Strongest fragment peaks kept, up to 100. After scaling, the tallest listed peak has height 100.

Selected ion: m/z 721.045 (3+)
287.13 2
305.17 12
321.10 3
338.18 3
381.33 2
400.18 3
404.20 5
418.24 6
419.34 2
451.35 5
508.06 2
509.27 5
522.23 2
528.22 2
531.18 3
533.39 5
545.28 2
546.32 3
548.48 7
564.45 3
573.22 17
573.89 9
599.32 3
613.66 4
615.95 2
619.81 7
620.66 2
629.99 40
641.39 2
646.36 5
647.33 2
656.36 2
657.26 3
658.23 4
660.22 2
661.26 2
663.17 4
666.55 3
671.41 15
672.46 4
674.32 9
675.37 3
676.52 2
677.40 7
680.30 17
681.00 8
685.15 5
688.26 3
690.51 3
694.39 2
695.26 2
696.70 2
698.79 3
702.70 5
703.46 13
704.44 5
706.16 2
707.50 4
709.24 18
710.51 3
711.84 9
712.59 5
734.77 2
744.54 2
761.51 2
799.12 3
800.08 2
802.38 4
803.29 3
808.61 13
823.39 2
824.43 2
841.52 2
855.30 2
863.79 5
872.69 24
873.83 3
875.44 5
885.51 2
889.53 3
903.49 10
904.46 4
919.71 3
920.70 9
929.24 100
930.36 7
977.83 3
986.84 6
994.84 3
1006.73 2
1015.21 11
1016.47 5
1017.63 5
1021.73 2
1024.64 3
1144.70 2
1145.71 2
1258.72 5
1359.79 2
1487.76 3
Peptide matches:
- (+304.21)-VEIDQQQLTQQQLN(+0.98)GN - 85%
PTMs: a TMTpro tag on the N-terminus and deamidation on N14
Formula: C84[13C]7H150N24[15N]2O34
Calculated monoisotopic mass: 2160.0983 Da
Bonds covered: 13 of 15
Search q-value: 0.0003
From protein: PHD finger protein 6 (PHF6, Q8IWS0)
Residues: 350-365
Precursor neutral mass: 2160.113 Da
Identified fragments:
- y3, 305.17
- y4, 418.24
- y5, 546.32
- y6, 674.32
- y7, 802.38
- y8, 903.49
- y9, 1016.47
- y10, 1144.70
- b2, 533.39
- b3, 646.36
- b4, 761.51
- b5, 889.53
- b6, 1017.63
- b7, 1145.71
- b8, 1258.72
- b8++, 629.99
- b9, 1359.79
- b9++, 680.30
- b10, 1487.76
- b11++, 808.61
- b12++, 872.69
- b13++, 929.24
- b15++, 1015.21
- y3-H2O, 287.13
- y4-H2O, 400.18
- y6-H2O, 656.36
- y6-NH3, 657.26
- b9-H2O++, 671.41
- y4 iso1, 419.34
- b3 iso1, 647.33
- y6 iso1, 675.37
- y7 iso1, 803.29
- y8 iso1, 904.46

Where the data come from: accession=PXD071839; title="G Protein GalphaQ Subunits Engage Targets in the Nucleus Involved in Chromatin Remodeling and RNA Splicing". Sampled organism(s): Homo sapiens. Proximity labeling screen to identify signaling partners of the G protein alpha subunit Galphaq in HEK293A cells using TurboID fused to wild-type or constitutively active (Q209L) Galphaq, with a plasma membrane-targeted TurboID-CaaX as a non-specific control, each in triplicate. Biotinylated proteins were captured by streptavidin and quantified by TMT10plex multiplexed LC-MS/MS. Sample conditions: strain: HEK293A; material: cells; extract: streptavidin pulldown of biotinylated proteins; multiplexed conditions: Galphaq(Q209L)-TurboID, Galphaq(wild type)-TurboID, TurboID-CaaX control. Digestion of the proteins employed trypsin. Fragment spectra were generated by CID and measured on Orbitrap Fusion. Low-resolution MS/MS; allow 0.5 m/z on fragment masses.